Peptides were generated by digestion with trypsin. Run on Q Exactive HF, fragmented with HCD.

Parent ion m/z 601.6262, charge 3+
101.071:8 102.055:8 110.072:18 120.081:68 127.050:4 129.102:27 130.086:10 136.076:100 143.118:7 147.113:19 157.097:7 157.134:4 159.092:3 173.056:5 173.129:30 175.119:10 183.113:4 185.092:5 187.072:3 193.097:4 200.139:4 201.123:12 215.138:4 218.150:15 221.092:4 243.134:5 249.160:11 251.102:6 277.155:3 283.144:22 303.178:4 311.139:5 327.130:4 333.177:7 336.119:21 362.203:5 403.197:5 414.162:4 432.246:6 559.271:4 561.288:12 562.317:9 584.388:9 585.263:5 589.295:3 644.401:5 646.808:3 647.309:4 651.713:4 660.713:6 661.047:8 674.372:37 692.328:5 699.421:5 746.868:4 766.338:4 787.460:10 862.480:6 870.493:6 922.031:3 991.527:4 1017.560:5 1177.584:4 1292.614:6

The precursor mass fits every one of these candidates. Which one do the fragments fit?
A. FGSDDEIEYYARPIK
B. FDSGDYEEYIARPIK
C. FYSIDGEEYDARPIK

C, which is FYSIDGEEYDARPIK. Looking at matched b and y ions, we get 2 for A, 2 for B and 11 for C.

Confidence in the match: 99%
Fragment ions:
147.113: y(1)
584.388: y(5)
699.421: y(6)
862.480: y(7)
991.527: y(8)
1177.584: y(10)
589.295: y(10)++
1292.614: y(11)
646.808: y(11)++
746.868: y(13)++
311.139: b(2)
129.102: y(1)-H2O
130.086: y(1)-NH3
283.144: a(2)
173.056: internal DG
173.129: internal SI-CO
183.113: internal SI-H2O
187.072: internal GE
201.123: internal SI
251.102: internal YS
102.055: imm(E)
120.081: imm(F)
136.076: imm(Y)
647.309: y(11)++ isotope